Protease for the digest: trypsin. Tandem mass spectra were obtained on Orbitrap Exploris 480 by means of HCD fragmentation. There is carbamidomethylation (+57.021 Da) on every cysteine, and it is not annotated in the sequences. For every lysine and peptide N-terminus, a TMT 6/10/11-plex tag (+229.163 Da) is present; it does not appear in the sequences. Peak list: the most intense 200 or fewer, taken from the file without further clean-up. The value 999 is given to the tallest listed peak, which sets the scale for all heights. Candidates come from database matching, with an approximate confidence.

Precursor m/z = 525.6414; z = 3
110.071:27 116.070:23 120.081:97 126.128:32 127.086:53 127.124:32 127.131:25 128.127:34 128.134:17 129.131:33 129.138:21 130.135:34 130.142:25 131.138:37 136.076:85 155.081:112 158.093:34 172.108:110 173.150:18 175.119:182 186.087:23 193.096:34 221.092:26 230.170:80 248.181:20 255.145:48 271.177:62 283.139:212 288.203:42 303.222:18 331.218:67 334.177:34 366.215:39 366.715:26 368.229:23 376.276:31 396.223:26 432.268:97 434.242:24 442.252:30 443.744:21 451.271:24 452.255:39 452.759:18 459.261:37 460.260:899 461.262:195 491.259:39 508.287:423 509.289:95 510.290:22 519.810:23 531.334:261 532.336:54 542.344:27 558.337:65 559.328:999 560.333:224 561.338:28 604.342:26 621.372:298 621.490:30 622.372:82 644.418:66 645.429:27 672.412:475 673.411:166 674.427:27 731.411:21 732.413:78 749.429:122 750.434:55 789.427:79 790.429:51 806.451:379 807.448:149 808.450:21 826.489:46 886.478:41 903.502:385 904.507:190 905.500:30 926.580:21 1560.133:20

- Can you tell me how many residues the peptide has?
  Length: 12 residues.

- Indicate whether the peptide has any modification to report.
  Modifications to report: none.

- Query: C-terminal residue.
  Arginine, written R.

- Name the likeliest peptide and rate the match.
  TEVLPGQLGYLR
Match confidence: almost certain, 99%

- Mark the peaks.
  {"175.12": "y1", "288.20": "y2", "451.27": "y3", "508.29": "y4", "621.37": "y5", "749.43": "y6", "806.45": "y7", "903.50": "y8", "452.26": "y8 2+", "558.34": "y10 2+", "331.22": "b1", "460.26": "b2", "559.33": "b3", "672.41": "b4", "826.49": "b6", "158.09": "y1-NH3", "271.18": "y2-NH3", "434.24": "y3-NH3", "491.26": "y4-NH3", "604.34": "y5-NH3", "789.43": "y7-NH3", "886.48": "y8-NH3", "443.74": "y8-NH3 2+", "442.25": "b2-H2O", "303.22": "a1", "432.27": "a2", "531.33": "a3", "644.42": "a4", "127.09": "internal PG-CO", "155.08": "internal PG", "186.09": "internal GQ", "193.10": "internal GY-CO", "221.09": "internal GY", "283.14": "internal PGQ", "334.18": "internal LGY", "396.22": "internal LPGQ", "136.08": "Y immonium", "230.17": "cleaved tag", "126.13": "reporter", "127.12": "reporter", "127.13": "reporter", "128.13": "reporter", "128.13": "reporter", "129.13": "reporter", "129.14": "reporter", "130.14": "reporter", "130.14": "reporter", "131.14": "reporter", "452.76": "y8 2+ M+1", "461.26": "b2 M+1", "509.29": "y4 M+1", "510.29": "y4 M+2", "532.34": "a3 M+1", "560.33": "b3 M+1", "561.34": "b3 M+2", "622.37": "y5 M+1", "673.41": "b4 M+1", "750.43": "y6 M+1", "790.43": "y7-NH3 M+1", "807.45": "y7 M+1", "808.45": "y7 M+2", "904.51": "y8 M+1"}

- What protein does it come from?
  Retinol-binding protein 3 (RBP3, P10745), residues 736 to 747.

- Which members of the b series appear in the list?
  b1, b2, b3, b4 and b6.

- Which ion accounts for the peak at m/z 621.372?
  m/z 621.372: y5, the last 5 residues (LGYLR), charge 1+.